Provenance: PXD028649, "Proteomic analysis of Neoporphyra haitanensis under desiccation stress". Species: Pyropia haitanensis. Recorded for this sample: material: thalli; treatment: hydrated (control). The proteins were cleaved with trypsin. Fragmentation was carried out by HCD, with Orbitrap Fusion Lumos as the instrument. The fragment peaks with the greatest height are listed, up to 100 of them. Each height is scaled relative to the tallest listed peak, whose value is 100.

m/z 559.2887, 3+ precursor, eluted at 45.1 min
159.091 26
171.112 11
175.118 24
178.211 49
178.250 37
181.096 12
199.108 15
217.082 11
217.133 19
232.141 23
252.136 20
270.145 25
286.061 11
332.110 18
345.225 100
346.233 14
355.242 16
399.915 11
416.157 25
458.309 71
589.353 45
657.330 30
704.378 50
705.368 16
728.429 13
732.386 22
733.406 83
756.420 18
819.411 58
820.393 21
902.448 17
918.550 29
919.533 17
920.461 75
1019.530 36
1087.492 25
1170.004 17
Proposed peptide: LKNDWVTDDMILGR
P(correct): 0.99
Modifications: none; Molecular formula: C73H118N20O23S; Calculated mass: 1674.8399 Da; Bond coverage: 9 of 13; From protein: Uncharacterized protein (I4F81_000227, A0ACC3BI61); Residues whose order the peaks leave open: L1-W5
Fragment annotation:
- y1, 175.118
- y2, 232.141
- y3, 345.225
- y4, 458.309
- y5, 589.353
- y6, 704.378
- y7, 819.411
- y8, 920.461
- y9, 1019.530
- b5, 657.330
- b9, 1087.492
- y8-H2O, 902.448
- int LG, 171.112
- int TD, 217.082
- int TDD, 332.110
- int NDW, 416.157
- imm W, 159.091